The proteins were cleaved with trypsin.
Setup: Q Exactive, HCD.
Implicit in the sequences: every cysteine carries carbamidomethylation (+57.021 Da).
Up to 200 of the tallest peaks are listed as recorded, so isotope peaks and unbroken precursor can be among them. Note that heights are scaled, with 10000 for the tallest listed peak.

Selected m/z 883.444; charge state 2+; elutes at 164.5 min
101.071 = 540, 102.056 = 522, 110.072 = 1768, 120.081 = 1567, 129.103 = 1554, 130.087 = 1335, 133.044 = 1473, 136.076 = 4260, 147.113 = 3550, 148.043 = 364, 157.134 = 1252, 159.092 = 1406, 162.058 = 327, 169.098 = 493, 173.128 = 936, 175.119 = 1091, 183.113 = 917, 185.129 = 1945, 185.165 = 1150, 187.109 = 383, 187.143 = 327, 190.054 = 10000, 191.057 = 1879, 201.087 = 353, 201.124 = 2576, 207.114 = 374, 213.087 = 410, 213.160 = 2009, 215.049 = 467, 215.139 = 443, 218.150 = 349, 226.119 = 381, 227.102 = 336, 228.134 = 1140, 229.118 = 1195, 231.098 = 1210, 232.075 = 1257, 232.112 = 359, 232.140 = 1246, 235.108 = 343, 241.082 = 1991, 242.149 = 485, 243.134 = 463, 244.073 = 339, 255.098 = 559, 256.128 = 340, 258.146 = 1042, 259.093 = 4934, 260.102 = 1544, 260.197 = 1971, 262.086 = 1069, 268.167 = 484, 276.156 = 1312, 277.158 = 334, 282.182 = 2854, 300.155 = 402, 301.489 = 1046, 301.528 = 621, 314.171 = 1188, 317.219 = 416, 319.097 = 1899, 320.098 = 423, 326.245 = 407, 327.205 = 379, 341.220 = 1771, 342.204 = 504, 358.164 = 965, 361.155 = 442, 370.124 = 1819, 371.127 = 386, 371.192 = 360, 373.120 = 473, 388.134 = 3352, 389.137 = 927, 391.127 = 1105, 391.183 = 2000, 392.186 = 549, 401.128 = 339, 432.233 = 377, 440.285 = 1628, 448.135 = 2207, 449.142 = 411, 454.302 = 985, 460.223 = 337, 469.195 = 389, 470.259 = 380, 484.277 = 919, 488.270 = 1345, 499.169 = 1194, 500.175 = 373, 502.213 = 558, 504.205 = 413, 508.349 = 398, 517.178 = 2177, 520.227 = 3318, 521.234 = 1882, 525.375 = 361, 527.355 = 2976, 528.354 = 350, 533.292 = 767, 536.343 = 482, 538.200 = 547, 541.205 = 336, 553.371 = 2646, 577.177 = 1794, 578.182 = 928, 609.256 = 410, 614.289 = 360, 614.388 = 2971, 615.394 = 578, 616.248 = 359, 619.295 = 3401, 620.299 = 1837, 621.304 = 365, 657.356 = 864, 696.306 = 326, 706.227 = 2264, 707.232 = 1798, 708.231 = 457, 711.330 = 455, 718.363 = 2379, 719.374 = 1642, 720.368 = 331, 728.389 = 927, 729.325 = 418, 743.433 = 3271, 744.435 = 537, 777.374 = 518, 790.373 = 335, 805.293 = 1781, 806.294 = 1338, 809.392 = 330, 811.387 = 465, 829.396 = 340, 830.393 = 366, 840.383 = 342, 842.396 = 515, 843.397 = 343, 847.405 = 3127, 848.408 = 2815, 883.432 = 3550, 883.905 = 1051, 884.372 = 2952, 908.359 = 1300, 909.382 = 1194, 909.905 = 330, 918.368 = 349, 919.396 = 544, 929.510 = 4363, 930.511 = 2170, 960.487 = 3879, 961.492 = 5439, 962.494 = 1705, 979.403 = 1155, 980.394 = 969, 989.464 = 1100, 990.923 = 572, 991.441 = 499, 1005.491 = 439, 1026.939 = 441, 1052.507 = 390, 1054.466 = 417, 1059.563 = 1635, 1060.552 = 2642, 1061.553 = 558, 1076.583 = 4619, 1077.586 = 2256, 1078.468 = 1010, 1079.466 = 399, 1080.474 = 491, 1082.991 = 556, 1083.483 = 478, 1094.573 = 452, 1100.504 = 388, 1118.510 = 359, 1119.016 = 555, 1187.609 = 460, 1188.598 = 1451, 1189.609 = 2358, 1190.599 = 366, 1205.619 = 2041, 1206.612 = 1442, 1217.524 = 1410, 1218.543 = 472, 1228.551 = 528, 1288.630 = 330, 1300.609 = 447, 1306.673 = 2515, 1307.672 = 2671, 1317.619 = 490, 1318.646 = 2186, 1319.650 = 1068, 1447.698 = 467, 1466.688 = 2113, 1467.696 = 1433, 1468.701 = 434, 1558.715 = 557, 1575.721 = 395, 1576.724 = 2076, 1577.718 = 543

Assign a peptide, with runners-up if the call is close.
LSVCTEFWESPAVIK
Certainty: near certain

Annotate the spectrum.
147.113 [y1], 260.197 [y2], 527.355 [y5], 614.388 [y6], 743.433 [y7], 929.510 [y8], 1076.583 [y9], 1205.619 [y10], 1306.673 [y11], 1466.688 [y12], 201.124 [b2], 460.223 [b4], 129.103 [y1-H2O], 130.087 [y1-NH3], 1059.563 [y9-NH3], 1187.609 [y10-H2O], 1188.598 [y10-NH3], 183.113 [b2-H2O], 282.182 [b3-H2O], 173.128 [a2], 256.128 [internal-SPA], 268.167 [internal-PAV], 361.155 [internal-VCT], 373.120 [internal-CTE-H2O], 391.127 [internal-CTE], 538.200 [internal-CTEF], 102.056 [E immonium], 120.081 [F immonium], 133.044 [C(cam) immonium], 159.092 [W immonium], 528.354 [y5 13C], 615.394 [y6 13C], 744.435 [y7 13C], 930.511 [y8 13C], 1077.586 [y9 13C], 1206.612 [y10 13C], 1307.672 [y11 13C], 1467.696 [y12 13C], 1468.701 [y12 13C2]

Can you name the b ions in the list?
b2 and b4.

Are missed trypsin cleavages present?
None were missed.

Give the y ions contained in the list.
y1, y2, y5, y6, y7, y8, y9, y10, y11 and y12.

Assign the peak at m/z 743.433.
The annotation at m/z 743.433 is y7, which stands for the last 7 residues (ESPAVIK), charge 1+.